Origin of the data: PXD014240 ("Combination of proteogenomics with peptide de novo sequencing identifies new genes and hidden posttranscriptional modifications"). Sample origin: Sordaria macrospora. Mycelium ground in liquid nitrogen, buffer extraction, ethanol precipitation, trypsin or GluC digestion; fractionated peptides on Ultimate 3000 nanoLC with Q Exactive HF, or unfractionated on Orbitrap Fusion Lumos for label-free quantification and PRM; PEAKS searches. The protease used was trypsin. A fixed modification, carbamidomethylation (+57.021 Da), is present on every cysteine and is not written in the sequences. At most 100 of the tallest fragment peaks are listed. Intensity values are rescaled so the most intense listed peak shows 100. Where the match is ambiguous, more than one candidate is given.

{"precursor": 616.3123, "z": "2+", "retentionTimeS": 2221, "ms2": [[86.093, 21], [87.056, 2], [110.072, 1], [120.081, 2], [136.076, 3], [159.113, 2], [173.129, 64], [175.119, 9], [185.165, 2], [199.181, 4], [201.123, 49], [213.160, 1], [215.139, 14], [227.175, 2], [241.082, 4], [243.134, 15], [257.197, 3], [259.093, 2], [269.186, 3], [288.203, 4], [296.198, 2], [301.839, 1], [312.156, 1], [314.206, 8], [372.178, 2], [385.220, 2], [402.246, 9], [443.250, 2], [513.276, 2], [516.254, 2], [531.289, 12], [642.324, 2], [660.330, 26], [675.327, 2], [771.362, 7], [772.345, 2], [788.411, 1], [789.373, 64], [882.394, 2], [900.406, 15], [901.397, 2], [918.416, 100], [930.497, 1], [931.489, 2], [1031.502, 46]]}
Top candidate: SLIEEEENLR
Chance of being right: 0.99
Chemical formula: C51H86N14O21 | Error: +0.7 ppm | Explained intensity: 91% | Backbone bonds with an ion: 8 of 9 | Measured neutral mass: 1230.610 Da
Ions assigned: imm N (87.056); a(2) (173.129); y(1) (175.119); LI-CO internal (199.181); b(2) (201.123); IE-CO internal (215.139); LI internal (227.175); EE-H2O internal (241.082); IE internal (243.134); EE internal (259.093); y(2) (288.203); b(3)-H2O (296.198); b(3) (314.206); IEE internal (372.178); y(3)-NH3 (385.220); y(3) (402.246); b(4) (443.250); y(4)-H2O (513.276); y(8)++ (516.254); y(4) (531.289); y(5)-H2O (642.324); y(5) (660.330); y(6)-H2O (771.362); y(6)-NH3 (772.345); y(6) (789.373); y(7)-H2O (900.406); y(7)-NH3 (901.397); y(7) (918.416); y(8) (1031.502)